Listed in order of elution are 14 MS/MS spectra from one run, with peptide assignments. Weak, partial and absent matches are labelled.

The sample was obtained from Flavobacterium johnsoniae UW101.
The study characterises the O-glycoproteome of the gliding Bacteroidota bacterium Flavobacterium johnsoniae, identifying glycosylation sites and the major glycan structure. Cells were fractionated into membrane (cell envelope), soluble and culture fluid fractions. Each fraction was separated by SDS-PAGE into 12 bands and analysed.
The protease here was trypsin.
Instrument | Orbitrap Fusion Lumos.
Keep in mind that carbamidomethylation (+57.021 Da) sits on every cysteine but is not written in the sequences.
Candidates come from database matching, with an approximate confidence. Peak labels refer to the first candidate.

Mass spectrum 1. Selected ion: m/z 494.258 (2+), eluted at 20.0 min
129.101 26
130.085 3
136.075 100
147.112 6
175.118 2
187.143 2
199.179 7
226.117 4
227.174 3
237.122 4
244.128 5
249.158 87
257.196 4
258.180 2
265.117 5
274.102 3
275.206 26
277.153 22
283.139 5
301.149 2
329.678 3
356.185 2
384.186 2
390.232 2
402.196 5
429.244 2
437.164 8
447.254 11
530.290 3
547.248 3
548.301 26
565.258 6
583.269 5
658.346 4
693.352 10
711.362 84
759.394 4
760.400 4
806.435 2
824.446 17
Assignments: 147.112 is y1+, 275.206 is y2+, 390.232 is y3+, 447.254 is y4+, 548.301 is y5+, 711.362 is y6+, 356.185 is y6++, 824.446 is y7+, 277.153 is b2+, 129.101 is y1-H2O+, 130.085 is y1-NH3+, 257.196 is y2-H2O+, 258.180 is y2-NH3+, 429.244 is y4-H2O+, 530.290 is y5-H2O+, 693.352 is y6-H2O+, 806.435 is y7-H2O+, 249.158 is a2+, 237.122 is int(YT-CO), 244.128 is int(DK), 265.117 is int(YT), 274.102 is int(TGD), 301.149 is int(GDK), 402.196 is int(TGDK), 437.164 is int(YTGD), 136.075 is imm Y
Suggested sequence: YLYTGDKK (near certain)
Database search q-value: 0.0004
Protein: Candidate alpha-L-fucosidase Glycoside hydrolase family 95 (Fjoh_4083, A5FCI4)
Residues: 462-469
Taxon: Flavobacterium johnsoniae
Measured neutral mass: 986.501 Da

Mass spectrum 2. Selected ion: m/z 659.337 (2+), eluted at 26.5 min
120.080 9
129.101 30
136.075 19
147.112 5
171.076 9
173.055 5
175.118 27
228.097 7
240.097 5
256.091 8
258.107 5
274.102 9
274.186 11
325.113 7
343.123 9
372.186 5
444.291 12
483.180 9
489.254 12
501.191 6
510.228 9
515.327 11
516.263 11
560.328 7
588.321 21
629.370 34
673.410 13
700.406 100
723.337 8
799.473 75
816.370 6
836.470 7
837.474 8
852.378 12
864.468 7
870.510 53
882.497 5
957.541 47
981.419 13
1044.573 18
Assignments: 175.118 is y1+, 274.186 is y2+, 444.291 is y4+, 515.327 is y5+, 629.370 is y6+, 700.406 is y7+, 799.473 is y8+, 870.510 is y9+, 957.541 is y10+, 1044.573 is y11+, 173.055 is b2+, 274.102 is b3+, 256.091 is b3-H2O+, 343.123 is b4-H2O+, 501.191 is b6-H2O+
Suggested sequence: GDTSSAVANAGIVR (near certain)
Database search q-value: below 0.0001
Protein: 4-O-beta-D-mannosyl-D-glucose phosphorylase (Fjoh_4955, A5FA13)
Residues: 165-178
Taxon: Flavobacterium johnsoniae
Measured neutral mass: 1316.659 Da
Apparently also in the isolation window: RFNAVIYKEENVYGDR [z=3] - 489.254 is b4+, 510.228 is y4+, 588.321 is b5+, 723.337 is y6+, 852.378 is y7+, 864.468 is b7+, 981.419 is y8+

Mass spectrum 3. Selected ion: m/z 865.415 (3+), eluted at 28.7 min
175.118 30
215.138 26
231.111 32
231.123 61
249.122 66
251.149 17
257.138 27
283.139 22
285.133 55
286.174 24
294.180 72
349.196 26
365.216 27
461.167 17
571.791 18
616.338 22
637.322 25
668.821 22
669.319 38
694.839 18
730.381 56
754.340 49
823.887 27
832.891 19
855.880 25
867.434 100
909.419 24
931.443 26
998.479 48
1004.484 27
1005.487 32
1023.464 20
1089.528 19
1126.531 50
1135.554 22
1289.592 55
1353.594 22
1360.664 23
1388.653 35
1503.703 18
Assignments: 175.118 is y1+, 931.443 is y8+, 1353.594 is y11+, 571.791 is b10++, 616.338 is y6-CH4SO+, 730.381 is y7-CH4SO+, 998.479 is y9-CH4SO+, 1503.703 is y13-CH4SO+, 349.196 is b3-H2O+, 823.887 is b14-NH3++
Suggested sequence: TKHFTIAVEDVYQMHNTSAVM(ox)R (toss-up); else TKHFTIAVEDVYQM(ox)HNTSAVMR (long shot)
Same sequence; the site is what is uncertain.
Measured neutral mass: 2593.223 Da

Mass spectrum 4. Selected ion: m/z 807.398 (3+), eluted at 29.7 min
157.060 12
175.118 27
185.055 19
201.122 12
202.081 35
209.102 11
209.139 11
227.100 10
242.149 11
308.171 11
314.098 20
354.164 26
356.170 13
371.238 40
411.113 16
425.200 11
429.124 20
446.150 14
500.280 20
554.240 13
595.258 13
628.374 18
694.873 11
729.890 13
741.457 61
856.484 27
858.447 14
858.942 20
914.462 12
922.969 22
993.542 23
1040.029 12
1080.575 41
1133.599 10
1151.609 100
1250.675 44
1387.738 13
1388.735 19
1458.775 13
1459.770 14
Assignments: 175.118 is y1+, 371.238 is y3+, 500.280 is y4+, 628.374 is y5+, 741.457 is y6+, 856.484 is y7+, 993.542 is y8+, 1080.575 is y9+, 1151.609 is y10+, 1250.675 is y11+, 1387.738 is y12+, 1458.775 is y13+, 729.890 is y13++, 202.081 is b2+, 446.150 is b4+, 1133.599 is y10-H2O+, 858.447 is y15-H2O++, 858.942 is y15-NH3++, 922.969 is y16-NH3++, 185.055 is b2-NH3+, 314.098 is b3-NH3+, 429.124 is b4-NH3+, 209.102 is int(AH), 227.100 is int(EP), 242.149 is int(LQ), 308.171 is int(AHV), 356.170 is int(FAH), 1388.735 is y12+ isotope, 1459.770 is y13+ isotope
Suggested sequence: SNEDLQQFAHVASHDLKEPVR (near certain)
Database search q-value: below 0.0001
Protein: histidine kinase (Fjoh_3202, A5FEZ5)
Residues: 663-683
Taxon: Flavobacterium johnsoniae
Measured neutral mass: 2419.172 Da

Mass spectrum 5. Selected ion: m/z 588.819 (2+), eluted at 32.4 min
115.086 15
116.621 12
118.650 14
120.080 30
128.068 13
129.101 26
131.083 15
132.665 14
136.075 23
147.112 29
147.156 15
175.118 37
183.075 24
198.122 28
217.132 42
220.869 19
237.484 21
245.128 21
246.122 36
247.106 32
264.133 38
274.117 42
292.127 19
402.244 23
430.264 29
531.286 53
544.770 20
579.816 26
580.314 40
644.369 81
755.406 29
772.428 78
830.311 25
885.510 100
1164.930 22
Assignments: 175.118 is y1+, 402.244 is y3+, 531.286 is y4+, 644.369 is y5+, 772.428 is y6+, 885.510 is y7+, 292.127 is b2+, 755.406 is y6-NH3+, 274.117 is b2-H2O+, 264.133 is a2+, 579.816 is parent-H2O++, 136.075 is imm Y
Suggested sequence: QYLQLENLR (near certain)
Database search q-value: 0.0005
Protein: Peptidyl-dipeptidase Dcp (Fjoh_1608, A5FJI3)
Residues: 363-371
Taxon: Flavobacterium johnsoniae
Measured neutral mass: 1175.623 Da

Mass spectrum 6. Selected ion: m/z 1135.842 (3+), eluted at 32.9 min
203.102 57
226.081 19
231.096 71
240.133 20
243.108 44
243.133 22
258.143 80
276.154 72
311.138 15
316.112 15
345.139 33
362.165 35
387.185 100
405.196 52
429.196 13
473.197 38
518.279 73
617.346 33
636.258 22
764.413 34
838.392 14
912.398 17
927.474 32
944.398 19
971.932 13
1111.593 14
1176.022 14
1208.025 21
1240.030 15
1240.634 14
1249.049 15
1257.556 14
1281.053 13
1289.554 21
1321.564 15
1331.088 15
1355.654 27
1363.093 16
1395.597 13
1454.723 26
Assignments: 276.154 is y2+, 405.196 is y3+, 203.102 is y3++, 518.279 is y4+, 617.346 is y5+, 764.413 is y6+, 927.474 is y7+, 1111.593 is y9+, 1240.634 is y10+, 1355.654 is y11+, 1454.723 is y12+, 231.096 is b2+, 345.139 is b3+, 473.197 is b4+, 636.258 is b5+, 1240.030 is b20++, 1321.564 is b21++, 258.143 is y2-H2O+, 387.185 is y3-H2O+, 243.108 is int(NQ), 243.133 is int(IE), 311.138 is int(YF), 316.112 is int(DEA), 429.196 is int(DEAL)
Suggested sequence: TENQYM(ox)QDNNREM(ox)HKVDEALYFVIEEK (near certain)
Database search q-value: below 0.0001
Protein: Protein translocase subunit SecA (secA, A5F9W6)
Residues: 398-424
Taxon: Flavobacterium johnsoniae
Measured neutral mass: 3404.504 Da

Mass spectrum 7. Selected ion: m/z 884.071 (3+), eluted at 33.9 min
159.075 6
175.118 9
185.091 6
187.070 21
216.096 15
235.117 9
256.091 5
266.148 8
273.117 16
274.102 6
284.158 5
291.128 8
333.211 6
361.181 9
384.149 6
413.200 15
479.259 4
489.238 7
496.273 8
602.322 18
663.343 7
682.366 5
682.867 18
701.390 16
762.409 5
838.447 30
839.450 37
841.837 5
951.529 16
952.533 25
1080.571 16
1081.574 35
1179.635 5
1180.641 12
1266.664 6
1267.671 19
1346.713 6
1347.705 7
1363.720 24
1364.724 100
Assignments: 333.211 is y3+, 496.273 is y4+, 489.238 is b8++, 479.259 is y4-NH3+
Suggested sequence: IPHTDRQEFYNDFNDYVYSVK (toss-up)
Measured neutral mass: 2649.191 Da

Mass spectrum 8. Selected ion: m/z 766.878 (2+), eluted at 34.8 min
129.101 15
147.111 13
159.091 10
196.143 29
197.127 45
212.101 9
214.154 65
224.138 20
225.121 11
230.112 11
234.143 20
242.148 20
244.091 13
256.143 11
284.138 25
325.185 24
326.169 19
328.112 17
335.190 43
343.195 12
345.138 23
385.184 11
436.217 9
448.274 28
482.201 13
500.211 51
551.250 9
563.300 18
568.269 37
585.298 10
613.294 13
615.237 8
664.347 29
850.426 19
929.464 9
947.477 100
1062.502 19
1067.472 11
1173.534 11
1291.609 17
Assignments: 147.111 is y1+, 234.143 is y2+, 335.190 is y3+, 448.274 is y4+, 563.300 is y5+, 664.347 is y6+, 850.426 is y7+, 947.477 is y8+, 1062.502 is y9+, 1291.609 is y11+, 242.148 is b2+, 343.195 is b3+, 129.101 is y1-H2O+, 929.464 is y8-H2O+, 1173.534 is y10-NH3+, 224.138 is b2-H2O+, 225.121 is b2-NH3+, 325.185 is b3-H2O+, 326.169 is b3-NH3+, 568.269 is b5-H2O+, 1067.472 is b9-H2O+, 214.154 is a2+, 212.101 is int(TQ-H2O), 230.112 is int(TQ), 244.091 is int(QD), 256.143 is int(PW-CO), 284.138 is int(PW), 345.138 is int(TQD), 385.184 is int(PWT), 500.211 is int(DPWT), 613.294 is int(PWTDI), 159.091 is imm W
Suggested sequence: QLTQDPWTDITSK (near certain)
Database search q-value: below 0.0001
Protein: 30S ribosomal protein S1 (rpsA, A5FG81)
Residues: 373-385
Taxon: Flavobacterium johnsoniae
Measured neutral mass: 1531.741 Da

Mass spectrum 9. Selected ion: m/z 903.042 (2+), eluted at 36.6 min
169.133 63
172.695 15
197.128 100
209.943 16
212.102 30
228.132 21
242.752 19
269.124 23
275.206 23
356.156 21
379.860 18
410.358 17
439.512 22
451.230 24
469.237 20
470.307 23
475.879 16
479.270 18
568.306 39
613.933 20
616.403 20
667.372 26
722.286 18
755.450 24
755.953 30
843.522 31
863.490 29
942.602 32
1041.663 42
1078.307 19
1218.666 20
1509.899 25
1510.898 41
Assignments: 275.206 is y2+, 616.403 is y5+, 843.522 is y7+, 942.602 is y8+, 1041.663 is y9+, 1509.899 is y14+, 755.450 is y14++, 197.128 is b2+, 863.490 is b9+, 169.133 is a2+, 212.102 is int(PN), 228.132 is int(LN), 269.124 is int(PNG), 356.156 is int(PNGS), 469.237 is int(PNGSL), 568.306 is int(PNGSLV), 755.953 is y14++ isotope, 1510.898 is y14+ isotope
Suggested sequence: VPVPNGSLVVLNLEVKK (very likely)
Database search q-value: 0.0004
Protein: Glyceraldehyde-3-phosphate dehydrogenase (Fjoh_0020, A5FP11)
Residues: 374-390
Taxon: Flavobacterium johnsoniae
Measured neutral mass: 1804.069 Da

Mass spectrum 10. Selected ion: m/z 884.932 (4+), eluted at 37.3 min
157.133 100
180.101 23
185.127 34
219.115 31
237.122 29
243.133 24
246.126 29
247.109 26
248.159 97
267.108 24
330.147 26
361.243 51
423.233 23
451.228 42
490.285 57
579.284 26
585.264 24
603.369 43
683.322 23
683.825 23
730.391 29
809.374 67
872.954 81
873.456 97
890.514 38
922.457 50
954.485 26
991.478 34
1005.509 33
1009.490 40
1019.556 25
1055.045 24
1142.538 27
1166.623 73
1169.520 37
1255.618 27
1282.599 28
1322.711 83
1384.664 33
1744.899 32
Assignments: 248.159 is y2+, 361.243 is y3+, 490.285 is y4+, 603.369 is y5+, 890.514 is y8+, 1019.556 is y9+, 1166.623 is y10+, 1322.711 is y12+, 730.391 is y13++, 1744.899 is y16+, 872.954 is y16++, 954.485 is y17++, 185.127 is b2+, 451.228 is b4+, 809.374 is b7+, 922.457 is b8+, 1009.490 is b9+, 1169.520 is b10+, 585.264 is b10++, 1282.599 is b11+, 1255.618 is y22-H2O++, 991.478 is b9-H2O+, 157.133 is a2+, 423.233 is a4+, 219.115 is int(M(ox)V-CO), 243.133 is int(IE), 247.109 is int(M(ox)V), 267.108 is int(EH), 579.284 is int(PSTHGV), 873.456 is y16++ isotope
Suggested sequence: AIEHKDDLSCLM(ox)VTYPSTHGVFESSIIEITK (near certain)
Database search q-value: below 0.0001
Protein: Glycine dehydrogenase (decarboxylating) (gcvP, A5FMT0)
Residues: 631-661
Taxon: Flavobacterium johnsoniae
Measured neutral mass: 3535.699 Da

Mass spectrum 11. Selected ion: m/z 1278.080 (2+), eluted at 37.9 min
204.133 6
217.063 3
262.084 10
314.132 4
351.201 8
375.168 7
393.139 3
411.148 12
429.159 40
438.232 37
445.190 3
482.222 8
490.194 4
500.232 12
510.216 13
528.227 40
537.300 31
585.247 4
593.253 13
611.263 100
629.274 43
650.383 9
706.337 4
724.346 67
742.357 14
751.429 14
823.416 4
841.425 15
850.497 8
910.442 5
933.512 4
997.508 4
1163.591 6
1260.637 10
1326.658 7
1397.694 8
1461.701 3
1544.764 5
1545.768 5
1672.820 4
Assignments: 997.508 is y8+, 1461.701 is y12+, 262.084 is b2+, 375.168 is b3+, 490.194 is b4+, 933.512 is y8-CH4SO+, 1163.591 is y10-CH4SO+, 1326.658 is y11-CH4SO+, 1397.694 is y12-CH4SO+, 1544.764 is y13-CH4SO+, 1672.820 is y14-CH4SO+, 1545.768 is y13-CH4SO+ isotope
Suggested sequence: M(ox)NIDTDLQFAYTEGIRDYM(ox)VK (very likely)
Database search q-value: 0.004
Protein: Fructose-bisphosphate aldolase (Fjoh_1463, A5FJW7)
Residues: 282-302
Taxon: Flavobacterium johnsoniae
Measured neutral mass: 2554.145 Da

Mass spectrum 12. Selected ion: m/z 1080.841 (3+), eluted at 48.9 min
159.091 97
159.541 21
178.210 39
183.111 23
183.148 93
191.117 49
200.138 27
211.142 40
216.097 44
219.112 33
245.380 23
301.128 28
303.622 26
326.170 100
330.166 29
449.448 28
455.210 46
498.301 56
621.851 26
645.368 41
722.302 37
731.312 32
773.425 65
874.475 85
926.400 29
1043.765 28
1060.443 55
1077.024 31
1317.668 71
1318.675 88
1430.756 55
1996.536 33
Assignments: 498.301 is y4+, 645.368 is y5+, 773.425 is y7+, 874.475 is y8+, 1317.668 is y12+, 1430.756 is y13+, 219.112 is b2+, 191.117 is a2+, 326.170 is int(PID), 330.166 is int(SLE), 455.210 is int(PIDE), 159.091 is imm W, 1318.675 is y12+ isotope
Suggested sequence: FAPIDEM(ox)SLEEWNTMIDTNLTGAFHTLK (likely); else FAPIDEMSLEEWNTM(ox)IDTNLTGAFHTLK (long shot)
Same sequence; the site is what is uncertain.
Protein: Short-chain dehydrogenase/reductase SDR (Fjoh_3826, A5FD86)
Residues: 94-121
Taxon: Flavobacterium johnsoniae
Measured neutral mass: 3239.501 Da

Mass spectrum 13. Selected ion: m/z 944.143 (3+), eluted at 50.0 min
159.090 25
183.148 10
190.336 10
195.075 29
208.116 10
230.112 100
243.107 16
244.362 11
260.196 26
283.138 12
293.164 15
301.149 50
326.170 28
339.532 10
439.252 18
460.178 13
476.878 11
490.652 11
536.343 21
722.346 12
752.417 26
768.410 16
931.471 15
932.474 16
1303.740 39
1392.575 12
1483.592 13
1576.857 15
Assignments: 260.196 is y2+, 536.343 is y4+, 752.417 is y6+, 1303.740 is y11+, 1576.857 is y13+, 230.112 is b2+, 301.149 is b3+, 283.138 is b3-H2O+, 243.107 is int(NQ), 326.170 is int(PLD), 439.252 is int(PLDL), 159.090 is imm W
Suggested sequence: TQAANQSFDYKSWPLDLLTDYIIK (very likely)
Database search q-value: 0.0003
Protein: Hemerythrin HHE cation binding domain protein (Fjoh_4057, A5FCK3)
Residues: 61-84
Taxon: Flavobacterium johnsoniae
Measured neutral mass: 2829.407 Da

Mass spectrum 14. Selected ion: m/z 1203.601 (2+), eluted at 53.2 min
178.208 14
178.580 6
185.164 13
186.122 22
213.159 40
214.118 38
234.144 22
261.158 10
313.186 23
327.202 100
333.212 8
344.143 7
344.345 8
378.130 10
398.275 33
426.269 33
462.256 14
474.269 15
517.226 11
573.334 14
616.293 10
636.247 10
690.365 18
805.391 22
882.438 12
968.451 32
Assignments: 234.144 is y2+, 333.212 is y3+, 462.256 is y4+, 690.365 is y6+, 805.391 is y7+, 968.451 is y8+, 213.159 is b2+, 327.202 is b3+, 426.269 is b4+, 185.164 is a2+, 398.275 is a4+, 186.122 is int(VN-CO), 214.118 is int(VN), 261.158 is int(LF), 313.186 is int(VNV), 344.143 is int(DLD), 378.130 is int(TEM(ox)), 474.269 is int(NVLF)
Suggested sequence: IVNVLFVTEM(ox)YIYDLDEVSK (very likely)
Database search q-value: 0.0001
Protein: Uncharacterized protein (Fjoh_4369, A5FBP3)
Residues: 316-335
Taxon: Flavobacterium johnsoniae
Measured neutral mass: 2405.187 Da